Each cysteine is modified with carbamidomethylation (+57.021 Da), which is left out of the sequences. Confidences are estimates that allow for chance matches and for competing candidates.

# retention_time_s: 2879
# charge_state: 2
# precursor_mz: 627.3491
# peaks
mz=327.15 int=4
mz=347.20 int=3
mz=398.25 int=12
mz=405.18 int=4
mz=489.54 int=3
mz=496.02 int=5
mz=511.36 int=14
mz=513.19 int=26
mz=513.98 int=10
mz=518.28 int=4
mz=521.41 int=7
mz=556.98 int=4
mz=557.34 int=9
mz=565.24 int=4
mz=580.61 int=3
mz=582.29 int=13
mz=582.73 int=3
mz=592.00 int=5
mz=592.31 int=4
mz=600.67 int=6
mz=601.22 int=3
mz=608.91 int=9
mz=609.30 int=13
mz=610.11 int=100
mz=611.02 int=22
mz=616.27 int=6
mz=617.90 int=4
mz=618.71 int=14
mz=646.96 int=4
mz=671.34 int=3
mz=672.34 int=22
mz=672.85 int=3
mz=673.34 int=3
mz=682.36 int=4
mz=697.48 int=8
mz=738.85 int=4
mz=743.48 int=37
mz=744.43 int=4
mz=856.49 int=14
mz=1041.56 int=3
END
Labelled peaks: 347.20: y3 +DGR | 557.34: y5 +PI | 672.34: y6 +N[+0.9840] | 743.48: y7 +A | 856.49: y8 +L | 1041.56: y10 +NA | 521.41: y10^2 | 327.15: b3 +VIN | 398.25: b4 +A | 511.36: b5 +L | 582.29: b6 +A | 697.48: b7 +N[+0.9840] | 618.71: p-H2O^2 | 744.43: y7 iso1
Possible sequences:
1. VINALAN[+0.9840]PIDGR (99%)
Calculated mass: 1252.6776 Da
Error: +4.9 ppm
Explained intensity: 39%
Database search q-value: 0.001
Protein match: ATP synthase subunit alpha, chloroplastic (atpA, P56757)
Position in protein: 108-119
Protein's organism: Arabidopsis thaliana
Order not fixed by the main ion series: V1-I2, P8-I9, D10-R12

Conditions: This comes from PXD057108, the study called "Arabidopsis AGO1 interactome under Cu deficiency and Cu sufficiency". The biological material was derived from Arabidopsis thaliana. Conditions of this sample: strain: Col-0; material: seedlings; time: 12 days growth; extract: Strep-Tactin affinity purification of TST-AGO1 complexes. Protein cleavage by trypsin. Instrument and fragmentation method: Orbitrap Fusion, CID. MS2 resolution: low (0.5 m/z tolerance).